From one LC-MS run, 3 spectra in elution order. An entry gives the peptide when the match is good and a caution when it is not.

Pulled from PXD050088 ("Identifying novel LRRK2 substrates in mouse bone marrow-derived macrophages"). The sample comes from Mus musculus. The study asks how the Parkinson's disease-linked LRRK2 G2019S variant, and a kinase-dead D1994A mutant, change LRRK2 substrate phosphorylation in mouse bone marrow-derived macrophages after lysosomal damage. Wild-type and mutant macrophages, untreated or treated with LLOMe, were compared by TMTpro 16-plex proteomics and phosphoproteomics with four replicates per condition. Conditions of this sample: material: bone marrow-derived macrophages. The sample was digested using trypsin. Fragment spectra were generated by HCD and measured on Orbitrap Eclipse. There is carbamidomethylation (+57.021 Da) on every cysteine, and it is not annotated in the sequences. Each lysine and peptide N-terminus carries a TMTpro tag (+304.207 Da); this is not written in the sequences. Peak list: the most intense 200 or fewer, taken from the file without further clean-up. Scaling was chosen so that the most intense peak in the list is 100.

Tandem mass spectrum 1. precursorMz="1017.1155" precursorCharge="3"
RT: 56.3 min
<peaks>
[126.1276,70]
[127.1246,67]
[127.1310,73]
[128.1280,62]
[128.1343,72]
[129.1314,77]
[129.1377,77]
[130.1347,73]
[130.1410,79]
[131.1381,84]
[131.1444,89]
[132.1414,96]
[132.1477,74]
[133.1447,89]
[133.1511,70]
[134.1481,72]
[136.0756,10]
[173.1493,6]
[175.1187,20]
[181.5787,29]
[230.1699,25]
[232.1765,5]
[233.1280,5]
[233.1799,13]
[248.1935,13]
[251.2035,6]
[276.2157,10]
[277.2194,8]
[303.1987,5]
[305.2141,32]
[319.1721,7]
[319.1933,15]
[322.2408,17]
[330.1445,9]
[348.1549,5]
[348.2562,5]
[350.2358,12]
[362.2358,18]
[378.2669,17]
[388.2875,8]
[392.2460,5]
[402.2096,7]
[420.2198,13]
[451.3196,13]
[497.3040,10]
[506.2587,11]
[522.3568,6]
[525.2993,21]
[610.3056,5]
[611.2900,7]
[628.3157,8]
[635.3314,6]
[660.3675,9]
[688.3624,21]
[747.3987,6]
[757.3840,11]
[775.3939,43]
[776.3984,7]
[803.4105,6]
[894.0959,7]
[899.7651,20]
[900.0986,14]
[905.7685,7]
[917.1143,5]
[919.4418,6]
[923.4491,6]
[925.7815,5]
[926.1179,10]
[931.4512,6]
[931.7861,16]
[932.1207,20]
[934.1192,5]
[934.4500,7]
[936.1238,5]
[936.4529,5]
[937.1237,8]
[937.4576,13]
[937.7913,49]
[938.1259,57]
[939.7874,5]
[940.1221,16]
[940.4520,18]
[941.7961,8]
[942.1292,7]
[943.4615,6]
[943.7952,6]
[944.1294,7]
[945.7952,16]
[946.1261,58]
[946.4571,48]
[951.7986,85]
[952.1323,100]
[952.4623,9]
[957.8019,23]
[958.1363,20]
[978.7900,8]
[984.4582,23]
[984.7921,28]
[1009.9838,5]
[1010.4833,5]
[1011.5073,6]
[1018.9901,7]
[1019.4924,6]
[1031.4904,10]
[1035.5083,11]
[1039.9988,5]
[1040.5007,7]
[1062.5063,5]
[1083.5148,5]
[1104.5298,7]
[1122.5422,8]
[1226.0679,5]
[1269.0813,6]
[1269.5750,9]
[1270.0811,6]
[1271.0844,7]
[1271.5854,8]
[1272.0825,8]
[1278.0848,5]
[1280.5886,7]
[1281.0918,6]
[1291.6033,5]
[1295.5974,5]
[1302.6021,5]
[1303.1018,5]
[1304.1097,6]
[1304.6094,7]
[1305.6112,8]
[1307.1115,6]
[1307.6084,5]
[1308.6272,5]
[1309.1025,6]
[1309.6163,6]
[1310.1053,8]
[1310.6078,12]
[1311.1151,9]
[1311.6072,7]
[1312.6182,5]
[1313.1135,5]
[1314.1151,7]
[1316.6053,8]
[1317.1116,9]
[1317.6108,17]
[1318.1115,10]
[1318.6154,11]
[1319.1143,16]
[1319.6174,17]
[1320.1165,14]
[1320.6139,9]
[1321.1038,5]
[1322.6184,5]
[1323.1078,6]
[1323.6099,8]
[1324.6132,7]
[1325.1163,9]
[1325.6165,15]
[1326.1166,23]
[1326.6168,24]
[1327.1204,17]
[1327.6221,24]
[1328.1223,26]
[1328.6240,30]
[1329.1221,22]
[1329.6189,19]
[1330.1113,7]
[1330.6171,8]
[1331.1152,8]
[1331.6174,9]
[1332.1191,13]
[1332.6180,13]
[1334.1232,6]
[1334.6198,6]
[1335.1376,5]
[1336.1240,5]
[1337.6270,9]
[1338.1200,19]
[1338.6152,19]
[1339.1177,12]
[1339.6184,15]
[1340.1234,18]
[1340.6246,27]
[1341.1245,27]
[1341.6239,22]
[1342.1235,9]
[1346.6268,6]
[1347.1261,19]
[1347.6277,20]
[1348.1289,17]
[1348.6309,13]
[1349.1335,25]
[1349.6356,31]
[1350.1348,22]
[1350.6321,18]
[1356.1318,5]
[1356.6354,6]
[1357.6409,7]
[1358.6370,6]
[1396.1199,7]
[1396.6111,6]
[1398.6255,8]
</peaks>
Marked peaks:
175.1187 y1+
319.1721 y3+
420.2198 y4+
362.2358 b1+
525.2993 b2+
688.3624 b3+
775.3939 b4+
1035.5083 b6+
1122.5422 b7+
402.2096 y4-H2O+
803.4105 y8-H3PO4+
757.3840 b4-H2O+
1104.5298 b7-H2O+
497.3040 a2+
660.3675 a3+
747.3987 a4+
984.4582 precursor-H3PO4+++
330.1445 int(YSP-H2O)
348.1549 int(YSP)
136.0756 immonium Y
305.2141 whole tag
126.1276 reporter ion
127.1246 reporter ion
127.1310 reporter ion
128.1280 reporter ion
128.1343 reporter ion
129.1314 reporter ion
129.1377 reporter ion
130.1347 reporter ion
130.1410 reporter ion
131.1381 reporter ion
131.1444 reporter ion
132.1414 reporter ion
132.1477 reporter ion
133.1447 reporter ion
133.1511 reporter ion
134.1481 reporter ion
776.3984 b4+ isotope
984.7921 precursor-H3PO4+++ isotope
Candidates: {"GYYSPYSVS[+79.9663]GSGSTAGSRTGS[+79.9663]RTGSR": "speculative", "GYYSPYSVSGS[+79.9663]GSTAGSRTGS[+79.9663]RTGSR": "speculative", "GYYSPYSVSGSGSTAGS[+79.9663]RTGS[+79.9663]RTGSR": "speculative", "GYYSPYSVSGSGS[+79.9663]TAGSRTGS[+79.9663]RTGSR": "speculative"}

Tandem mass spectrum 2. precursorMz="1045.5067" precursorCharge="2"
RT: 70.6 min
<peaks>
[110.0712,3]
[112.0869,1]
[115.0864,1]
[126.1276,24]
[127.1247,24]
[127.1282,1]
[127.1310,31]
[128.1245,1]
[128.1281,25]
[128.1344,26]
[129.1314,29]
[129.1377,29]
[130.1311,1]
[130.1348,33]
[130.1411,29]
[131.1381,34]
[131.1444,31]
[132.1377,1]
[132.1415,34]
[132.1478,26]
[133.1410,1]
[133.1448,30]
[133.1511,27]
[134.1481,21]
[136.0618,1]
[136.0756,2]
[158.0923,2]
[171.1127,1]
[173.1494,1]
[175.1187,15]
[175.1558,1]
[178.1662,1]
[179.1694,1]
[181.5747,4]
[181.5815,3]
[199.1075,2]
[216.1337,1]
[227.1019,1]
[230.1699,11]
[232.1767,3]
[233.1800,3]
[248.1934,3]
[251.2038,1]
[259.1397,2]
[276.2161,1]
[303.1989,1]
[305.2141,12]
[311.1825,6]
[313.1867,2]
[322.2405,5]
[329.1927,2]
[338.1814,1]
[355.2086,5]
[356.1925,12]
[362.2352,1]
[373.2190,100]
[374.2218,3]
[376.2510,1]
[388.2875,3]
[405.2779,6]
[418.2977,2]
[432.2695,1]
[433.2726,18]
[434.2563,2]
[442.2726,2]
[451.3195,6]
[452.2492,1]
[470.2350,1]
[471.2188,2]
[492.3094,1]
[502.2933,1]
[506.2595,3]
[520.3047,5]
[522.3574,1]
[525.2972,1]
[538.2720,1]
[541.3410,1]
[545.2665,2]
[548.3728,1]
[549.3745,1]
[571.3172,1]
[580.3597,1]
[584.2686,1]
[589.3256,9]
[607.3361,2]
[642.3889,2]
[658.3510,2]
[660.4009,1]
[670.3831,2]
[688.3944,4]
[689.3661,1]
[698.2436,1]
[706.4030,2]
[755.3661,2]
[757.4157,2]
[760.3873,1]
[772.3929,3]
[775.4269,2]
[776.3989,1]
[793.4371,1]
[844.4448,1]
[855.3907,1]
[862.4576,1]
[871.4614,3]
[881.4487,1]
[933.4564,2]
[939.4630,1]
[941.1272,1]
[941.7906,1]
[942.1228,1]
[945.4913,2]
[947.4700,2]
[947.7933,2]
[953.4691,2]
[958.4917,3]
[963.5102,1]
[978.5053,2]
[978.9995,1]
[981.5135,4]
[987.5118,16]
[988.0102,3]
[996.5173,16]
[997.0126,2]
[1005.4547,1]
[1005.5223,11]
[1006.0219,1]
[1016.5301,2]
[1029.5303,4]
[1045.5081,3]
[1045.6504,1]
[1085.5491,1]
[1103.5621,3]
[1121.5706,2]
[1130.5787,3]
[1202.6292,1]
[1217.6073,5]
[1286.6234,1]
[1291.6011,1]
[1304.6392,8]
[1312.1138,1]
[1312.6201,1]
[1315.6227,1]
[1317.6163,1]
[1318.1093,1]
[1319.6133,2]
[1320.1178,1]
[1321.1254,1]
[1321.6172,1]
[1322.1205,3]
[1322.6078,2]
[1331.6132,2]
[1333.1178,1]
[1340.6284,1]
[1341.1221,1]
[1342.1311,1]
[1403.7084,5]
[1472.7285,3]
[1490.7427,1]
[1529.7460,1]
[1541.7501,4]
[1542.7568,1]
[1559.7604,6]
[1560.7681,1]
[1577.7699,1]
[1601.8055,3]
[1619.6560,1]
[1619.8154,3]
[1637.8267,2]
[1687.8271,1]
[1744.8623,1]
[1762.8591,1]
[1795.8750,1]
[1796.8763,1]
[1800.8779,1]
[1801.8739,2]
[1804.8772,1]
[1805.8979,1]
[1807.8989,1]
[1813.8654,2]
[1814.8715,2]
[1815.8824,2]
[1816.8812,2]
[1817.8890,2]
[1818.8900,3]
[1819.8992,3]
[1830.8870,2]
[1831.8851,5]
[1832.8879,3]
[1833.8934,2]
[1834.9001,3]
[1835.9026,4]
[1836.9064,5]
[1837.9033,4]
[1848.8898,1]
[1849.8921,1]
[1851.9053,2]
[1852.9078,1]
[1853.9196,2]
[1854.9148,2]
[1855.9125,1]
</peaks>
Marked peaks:
175.1187 y1+
373.2190 y3+
545.2665 y5+
658.3510 y6+
772.3929 y7+
871.4614 y8+
958.4917 y9+
1029.5303 y10+
1130.5787 y11+
1217.6073 y12+
1304.6392 y13+
1403.7084 y14+
433.2726 b1+
520.3047 b2+
158.0923 y1-NH3+
259.1397 y2-NH3+
355.2086 y3-H2O+
356.1925 y3-NH3+
470.2350 y4-H2O+
471.2188 y4-NH3+
755.3661 y7-NH3+
506.2595 y10-H2O++
1286.6234 y13-H2O+
1472.7285 y15-H3PO4+
1559.7604 y16-H3PO4+
502.2933 b2-H2O+
589.3256 b3-H3PO4+
688.3944 b4-H3PO4+
775.4269 b5-H3PO4+
855.3907 b5-H2O+
862.4576 b6-H3PO4+
963.5102 b7-H3PO4+
1121.5706 b9-H3PO4+
1619.8154 b14-H3PO4+
405.2779 a1+
492.3094 a2+
996.5173 precursor-H3PO4++
1045.5081 precursor++
171.1127 int(LG)
199.1075 int(PT)
112.0869 immonium R-NH3
305.2141 whole tag
126.1276 reporter ion
127.1247 reporter ion
127.1282 reporter ion
127.1310 reporter ion
128.1245 reporter ion
128.1281 reporter ion
128.1344 reporter ion
129.1314 reporter ion
129.1377 reporter ion
130.1311 reporter ion
130.1348 reporter ion
130.1411 reporter ion
131.1381 reporter ion
131.1444 reporter ion
132.1377 reporter ion
132.1415 reporter ion
132.1478 reporter ion
133.1410 reporter ion
133.1448 reporter ion
133.1511 reporter ion
134.1481 reporter ion
374.2218 y3+ isotope
997.0126 precursor-H3PO4++ isotope
1560.7681 y16-H3PO4+ isotope
Candidates: {"QSS[+79.9663]VSSTASVNLGDPTR": "fair", "QSSVS[+79.9663]STASVNLGDPTR": "speculative"}

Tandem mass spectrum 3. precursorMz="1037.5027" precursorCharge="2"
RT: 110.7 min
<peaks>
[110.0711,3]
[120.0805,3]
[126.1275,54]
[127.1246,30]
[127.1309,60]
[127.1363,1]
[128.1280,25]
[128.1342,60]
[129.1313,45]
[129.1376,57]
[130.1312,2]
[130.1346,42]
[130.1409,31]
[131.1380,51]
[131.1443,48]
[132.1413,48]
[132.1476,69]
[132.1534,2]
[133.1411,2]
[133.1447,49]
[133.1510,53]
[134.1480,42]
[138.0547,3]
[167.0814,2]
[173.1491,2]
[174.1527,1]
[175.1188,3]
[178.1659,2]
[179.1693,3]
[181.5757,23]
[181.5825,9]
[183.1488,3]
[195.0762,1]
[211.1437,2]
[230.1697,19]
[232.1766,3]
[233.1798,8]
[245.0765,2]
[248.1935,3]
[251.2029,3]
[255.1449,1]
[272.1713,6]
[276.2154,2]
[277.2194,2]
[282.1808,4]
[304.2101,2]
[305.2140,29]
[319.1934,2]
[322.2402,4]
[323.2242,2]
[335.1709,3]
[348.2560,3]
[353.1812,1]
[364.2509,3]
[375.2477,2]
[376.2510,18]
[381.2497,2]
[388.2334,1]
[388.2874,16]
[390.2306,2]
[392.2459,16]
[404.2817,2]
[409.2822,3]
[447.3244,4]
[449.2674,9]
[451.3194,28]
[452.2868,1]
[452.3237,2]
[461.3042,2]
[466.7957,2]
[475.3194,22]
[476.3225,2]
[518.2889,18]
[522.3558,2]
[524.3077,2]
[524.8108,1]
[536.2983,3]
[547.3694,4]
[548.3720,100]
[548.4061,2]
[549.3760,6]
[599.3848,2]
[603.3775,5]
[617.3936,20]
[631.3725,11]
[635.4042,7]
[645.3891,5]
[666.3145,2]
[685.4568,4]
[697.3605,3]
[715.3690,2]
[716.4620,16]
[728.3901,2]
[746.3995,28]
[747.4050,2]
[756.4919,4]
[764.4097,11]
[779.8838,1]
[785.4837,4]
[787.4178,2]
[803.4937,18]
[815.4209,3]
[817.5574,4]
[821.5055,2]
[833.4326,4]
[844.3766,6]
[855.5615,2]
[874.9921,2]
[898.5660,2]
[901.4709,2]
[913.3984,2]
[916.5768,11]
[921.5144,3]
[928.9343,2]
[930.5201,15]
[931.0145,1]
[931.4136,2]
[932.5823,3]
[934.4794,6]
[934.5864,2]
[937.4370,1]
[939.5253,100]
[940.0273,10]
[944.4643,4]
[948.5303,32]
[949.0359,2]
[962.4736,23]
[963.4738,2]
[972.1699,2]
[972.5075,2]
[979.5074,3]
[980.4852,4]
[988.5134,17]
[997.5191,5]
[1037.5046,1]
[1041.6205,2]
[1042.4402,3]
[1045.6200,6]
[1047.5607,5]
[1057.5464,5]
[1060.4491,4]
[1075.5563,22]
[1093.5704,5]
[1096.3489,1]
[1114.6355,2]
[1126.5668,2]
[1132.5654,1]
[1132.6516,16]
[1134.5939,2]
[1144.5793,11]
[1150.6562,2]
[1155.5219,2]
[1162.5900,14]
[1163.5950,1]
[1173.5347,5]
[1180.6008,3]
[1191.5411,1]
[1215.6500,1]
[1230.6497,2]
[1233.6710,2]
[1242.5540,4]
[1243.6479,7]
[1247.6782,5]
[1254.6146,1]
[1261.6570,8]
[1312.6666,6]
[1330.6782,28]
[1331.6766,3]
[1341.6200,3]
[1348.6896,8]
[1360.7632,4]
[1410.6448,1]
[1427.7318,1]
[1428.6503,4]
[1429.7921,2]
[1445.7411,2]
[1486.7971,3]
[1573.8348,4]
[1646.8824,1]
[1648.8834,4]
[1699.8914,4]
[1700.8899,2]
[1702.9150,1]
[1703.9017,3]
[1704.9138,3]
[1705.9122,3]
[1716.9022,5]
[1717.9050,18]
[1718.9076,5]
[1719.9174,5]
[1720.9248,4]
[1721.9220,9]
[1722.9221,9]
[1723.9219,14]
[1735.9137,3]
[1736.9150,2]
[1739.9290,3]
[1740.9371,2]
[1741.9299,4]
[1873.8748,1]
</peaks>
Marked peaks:
451.3194 y1+
548.3720 y2+
715.3690 y3+
901.4709 y5+
392.2459 b1+
449.2674 b2+
844.3766 b5+
931.4136 b6+
1060.4491 b7+
1173.5347 b8+
617.3936 y3-H3PO4+
697.3605 y3-H2O+
716.4620 y4-H3PO4+
803.4937 y5-H3PO4+
916.5768 y6-H3PO4+
997.5191 y6-NH3+
1045.6200 y7-H3PO4+
1126.5668 y7-NH3+
1132.6516 y8-H3PO4+
1247.6782 y9-H3PO4+
1360.7632 y10-H3PO4+
518.2889 b3-H3PO4+
631.3725 b4-H3PO4+
746.3995 b5-H3PO4+
833.4326 b6-H3PO4+
913.3984 b6-H2O+
962.4736 b7-H3PO4+
1042.4402 b7-H2O+
1075.5563 b8-H3PO4+
1155.5219 b8-H2O+
1162.5900 b9-H3PO4+
1242.5540 b9-H2O+
1261.6570 b10-H3PO4+
1341.6200 b10-H2O+
1428.6503 b11-H3PO4+
364.2509 a1+
988.5134 precursor-H3PO4++
1037.5046 precursor++
305.2140 whole tag
126.1275 reporter ion
127.1246 reporter ion
127.1309 reporter ion
127.1363 reporter ion
128.1280 reporter ion
128.1342 reporter ion
129.1313 reporter ion
129.1376 reporter ion
130.1312 reporter ion
130.1346 reporter ion
130.1409 reporter ion
131.1380 reporter ion
131.1443 reporter ion
132.1413 reporter ion
132.1476 reporter ion
132.1534 reporter ion
133.1411 reporter ion
133.1447 reporter ion
133.1510 reporter ion
134.1480 reporter ion
452.3237 y1+ isotope
549.3760 y2+ isotope
747.4050 b5-H3PO4+ isotope
963.4738 b7-H3PO4+ isotope
1163.5950 b9-H3PO4+ isotope
Candidates: {"SGS[+79.9663]LDSELSVS[+79.9663]PK": "firm"}
Chemical formula: C70[13C]14H144N16[15N]4O35P2
Theoretical neutral mass: 2072.9929 Da
Order not fixed by the main ion series: S3-D5, S9-V10